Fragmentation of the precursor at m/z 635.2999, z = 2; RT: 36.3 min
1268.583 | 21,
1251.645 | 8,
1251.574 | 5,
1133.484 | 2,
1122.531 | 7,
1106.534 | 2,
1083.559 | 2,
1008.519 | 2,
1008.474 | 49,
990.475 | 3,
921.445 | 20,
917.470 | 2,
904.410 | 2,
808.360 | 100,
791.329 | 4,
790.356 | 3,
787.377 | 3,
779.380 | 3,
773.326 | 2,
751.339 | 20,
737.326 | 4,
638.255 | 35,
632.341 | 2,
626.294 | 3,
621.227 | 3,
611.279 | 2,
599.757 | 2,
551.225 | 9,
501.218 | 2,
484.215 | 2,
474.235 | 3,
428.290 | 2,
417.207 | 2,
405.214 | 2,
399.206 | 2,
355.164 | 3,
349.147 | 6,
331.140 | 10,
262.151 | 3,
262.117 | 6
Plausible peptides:
1. FNSLGLSC[Carbamidomethyl]ESR | high
Theoretical neutral mass: 1268.5819 Da | Share of listed intensity explained: 77% | Bonds covered: 7 of 10 | Measured neutral mass: 1268.585 Da | Residues whose order the peaks leave open: F1-N2, C8-E9, S10-R11
Fragment annotation:
262.151 → y2
551.225 → y4
638.255 → y5
751.339 → y6
808.360 → y7
921.445 → y8
1008.474 → y9
262.117 → b2
349.147 → b3
632.341 → b6
621.227 → y5-NH3
790.356 → y7-H2O
791.329 → y7-NH3
904.410 → y8-NH3
990.475 → y9-H2O
331.140 → b3-H2O
626.294 → precursor-H2O²⁺

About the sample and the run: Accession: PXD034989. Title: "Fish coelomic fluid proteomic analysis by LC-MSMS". The digesting enzyme was trypsin. Mass spectrometer used: timsTOF Pro.